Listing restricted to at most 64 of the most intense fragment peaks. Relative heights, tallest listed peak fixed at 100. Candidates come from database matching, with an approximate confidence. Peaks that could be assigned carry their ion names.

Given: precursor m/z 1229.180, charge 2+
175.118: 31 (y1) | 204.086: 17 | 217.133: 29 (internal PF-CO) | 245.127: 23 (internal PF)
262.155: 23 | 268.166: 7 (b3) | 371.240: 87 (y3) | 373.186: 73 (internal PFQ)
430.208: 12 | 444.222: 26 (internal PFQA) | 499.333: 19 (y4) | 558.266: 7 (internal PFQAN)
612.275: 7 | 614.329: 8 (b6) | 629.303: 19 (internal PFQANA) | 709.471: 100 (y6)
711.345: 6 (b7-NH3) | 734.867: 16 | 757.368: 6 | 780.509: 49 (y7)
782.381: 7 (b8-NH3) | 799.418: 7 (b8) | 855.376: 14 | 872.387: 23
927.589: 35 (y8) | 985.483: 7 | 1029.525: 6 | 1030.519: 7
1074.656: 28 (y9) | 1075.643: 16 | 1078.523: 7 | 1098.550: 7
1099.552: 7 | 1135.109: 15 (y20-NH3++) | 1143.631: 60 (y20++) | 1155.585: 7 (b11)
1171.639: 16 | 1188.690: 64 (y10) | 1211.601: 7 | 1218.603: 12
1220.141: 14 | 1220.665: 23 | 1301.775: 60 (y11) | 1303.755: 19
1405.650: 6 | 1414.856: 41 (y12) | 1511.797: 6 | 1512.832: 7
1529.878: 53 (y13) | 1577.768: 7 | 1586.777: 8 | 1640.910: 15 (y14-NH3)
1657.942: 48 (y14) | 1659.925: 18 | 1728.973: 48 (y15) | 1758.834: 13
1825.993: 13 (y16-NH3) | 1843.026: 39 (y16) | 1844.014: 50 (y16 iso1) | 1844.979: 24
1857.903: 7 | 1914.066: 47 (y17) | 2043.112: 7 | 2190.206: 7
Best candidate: GLPFQANAQDIINFFAPLKPVR picked at isotope +1 (confidence 0.90)
Modifications: none
Monoisotopic mass: 2455.3376 Da
Explained intensity: 75%
From protein: G-rich sequence factor 1 (GRSF1, Q12849)
Position in protein: 407-428
Observed mass: 2456.345 Da (M+1 peak)
Stretches of unproven order: G1-L2, F4-Q5, P17-L18, P20-V21

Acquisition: The origin of the sample is Homo sapiens. The sample: strain: OVISE; material: cultured cells; genotype: ARID1A mutant with tet-inducible wild-type ARID1A; treatment: doxycycline (ARID1A induction); dose: 1 µg/ml; time: 96 h; medium: RPMI 1640 with 10% fetal calf serum. Digestion of the proteins employed trypsin. Fragmentation by HCD.